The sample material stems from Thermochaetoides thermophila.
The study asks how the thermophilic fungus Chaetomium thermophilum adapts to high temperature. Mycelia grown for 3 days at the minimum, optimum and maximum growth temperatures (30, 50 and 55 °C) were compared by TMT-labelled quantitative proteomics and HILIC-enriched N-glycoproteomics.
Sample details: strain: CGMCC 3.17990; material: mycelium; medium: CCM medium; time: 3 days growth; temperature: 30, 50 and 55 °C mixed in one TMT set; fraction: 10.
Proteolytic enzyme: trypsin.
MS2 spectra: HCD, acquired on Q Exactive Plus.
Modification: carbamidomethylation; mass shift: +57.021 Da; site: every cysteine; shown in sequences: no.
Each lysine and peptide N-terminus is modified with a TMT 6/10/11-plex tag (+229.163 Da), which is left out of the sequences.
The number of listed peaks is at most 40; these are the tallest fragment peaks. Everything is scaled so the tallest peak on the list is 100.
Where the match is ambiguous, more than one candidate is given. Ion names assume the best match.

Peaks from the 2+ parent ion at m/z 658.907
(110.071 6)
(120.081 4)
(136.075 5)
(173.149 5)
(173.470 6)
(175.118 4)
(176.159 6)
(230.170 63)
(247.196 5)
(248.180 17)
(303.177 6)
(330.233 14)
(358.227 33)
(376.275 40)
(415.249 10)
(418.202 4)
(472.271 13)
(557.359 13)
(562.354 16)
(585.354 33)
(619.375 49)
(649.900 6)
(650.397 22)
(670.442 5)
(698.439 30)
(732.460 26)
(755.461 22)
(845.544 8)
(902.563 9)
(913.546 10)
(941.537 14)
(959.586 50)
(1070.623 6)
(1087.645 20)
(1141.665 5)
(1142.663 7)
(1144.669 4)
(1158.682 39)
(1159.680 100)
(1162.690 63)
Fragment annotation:
intact tag	230.170
a1	330.233
b1	358.227
y1	376.275
b2	415.249
b3	472.271
a4	557.359
y2	562.354
b4	585.354
y3	619.375
precursor-H2O²⁺	649.900
precursor-NH3²⁺	650.397
a5	670.442
b5	698.439
y4	732.460
b6	755.461
y5	845.544
y6	902.563
a7	913.546
b7	941.537
y7	959.586
Plausible peptides:
1. QGGLLGWK: 99%
Modifications: only the fixed ones
Elemental formula: C56[13C]8H103N13[15N]2O14
Share of listed intensity explained: 61%
Backbone bonds with an ion: 7 of 7
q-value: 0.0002
From protein: Peptidyl-prolyl cis-trans isomerase (CTHT_0070070, G0SHH8)
Precursor neutral mass: 1315.799 Da